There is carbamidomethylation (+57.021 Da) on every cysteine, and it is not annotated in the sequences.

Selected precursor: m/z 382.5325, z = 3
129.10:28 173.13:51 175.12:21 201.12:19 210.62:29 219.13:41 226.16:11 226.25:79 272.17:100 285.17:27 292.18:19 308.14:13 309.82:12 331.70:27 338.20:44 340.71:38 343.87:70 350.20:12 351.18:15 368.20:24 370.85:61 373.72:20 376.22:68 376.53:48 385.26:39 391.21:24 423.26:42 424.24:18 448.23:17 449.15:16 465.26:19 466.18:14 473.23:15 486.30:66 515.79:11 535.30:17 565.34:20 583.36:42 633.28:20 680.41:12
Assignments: y1+ (175.12), y2+ (272.17), b2+ (285.17), y5++ (292.18), y6-H2O++ (331.70), y6++ (340.71), b3-H3PO4+ (368.20), p-H2O+++ (376.53), y3+ (385.26), b3-NH3+ (449.15), b4-H3PO4+ (465.26), b3+ (466.18), y4+ (486.30), y5-H2O+ (565.34), y5+ (583.36), y6+ (680.41)
Top hit: QRT(+79.97)PPTLPR 0.99
Modified residues: phosphorylation on T3
Precursor error: +0.2 ppm
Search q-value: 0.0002

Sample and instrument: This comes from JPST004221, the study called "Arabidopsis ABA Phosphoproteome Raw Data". Taxon: Arabidopsis thaliana. The sample: strain: Col-0; genotype: wild type; material: root; treatment: abscisic acid (ABA); dose: 50 µM; time: 0 min; extract: phosphopeptide enrichment (HAMMOC). The proteins had been digested by trypsin. Precursors were fragmented using HCD; instrument: Q Exactive.